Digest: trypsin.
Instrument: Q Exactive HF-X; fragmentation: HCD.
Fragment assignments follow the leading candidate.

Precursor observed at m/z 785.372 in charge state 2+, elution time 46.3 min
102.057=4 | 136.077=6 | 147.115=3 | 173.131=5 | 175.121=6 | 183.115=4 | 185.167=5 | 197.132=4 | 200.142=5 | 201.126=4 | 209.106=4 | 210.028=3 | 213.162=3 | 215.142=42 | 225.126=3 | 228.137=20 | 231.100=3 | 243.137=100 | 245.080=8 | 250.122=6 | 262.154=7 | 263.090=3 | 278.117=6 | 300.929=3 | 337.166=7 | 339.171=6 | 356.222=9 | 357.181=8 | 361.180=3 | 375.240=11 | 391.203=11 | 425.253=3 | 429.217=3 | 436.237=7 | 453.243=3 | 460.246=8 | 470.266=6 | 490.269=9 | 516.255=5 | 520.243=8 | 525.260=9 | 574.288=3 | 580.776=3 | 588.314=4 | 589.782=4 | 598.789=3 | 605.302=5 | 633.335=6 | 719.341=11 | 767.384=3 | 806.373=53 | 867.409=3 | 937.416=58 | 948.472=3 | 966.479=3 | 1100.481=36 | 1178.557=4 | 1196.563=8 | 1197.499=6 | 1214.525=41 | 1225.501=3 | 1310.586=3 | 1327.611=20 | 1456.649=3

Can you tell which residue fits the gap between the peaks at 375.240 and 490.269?
The separation is 115.029, consistent with aspartate (D) at residue mass 115.027.

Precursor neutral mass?
Take the m/z, subtract 1.00728, multiply what remains by 2, and you get 1568.729 Da.

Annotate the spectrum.
y1 at 175.121, y2 at 262.154, y3 at 375.240, y4 at 490.269, y5 at 605.302, y6 at 719.341, y7 at 806.373, y8 at 937.416, y9 at 1100.481, y10 at 1214.525, y11 at 1327.611, y12 at 1456.649, b2 at 243.137, b3 at 356.222, b4 at 470.266, b5 at 633.335, y10-NH3 at 1197.499, y11-NH3 at 1310.586, b2-H2O at 225.126, b4-NH3 at 453.243, a2 at 215.142, int. LS-CO at 173.131, int. LS-H2O at 183.115, int. IN-CO at 200.142, int. LS at 201.126, int. IN at 228.137, int. NY-CO at 250.122, int. NY at 278.117, int. EIN-H2O at 339.171, int. EIN at 357.181, int. INY at 391.203, int. EINY at 520.243, immonium E at 102.057, immonium Y at 136.077

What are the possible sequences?
IEINYMSNDDLSR, 99%

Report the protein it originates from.
ParB/RepB/Spo0J family partition protein (KII88_02680, A0AB35FYL5, Leuconostoc gelidum), residues 277 to 289 (other genes whose proteins hold it: 1).

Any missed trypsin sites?
No site was missed.

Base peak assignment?
m/z 243.137 is b2: the first 2 residues (IE), charge 1+.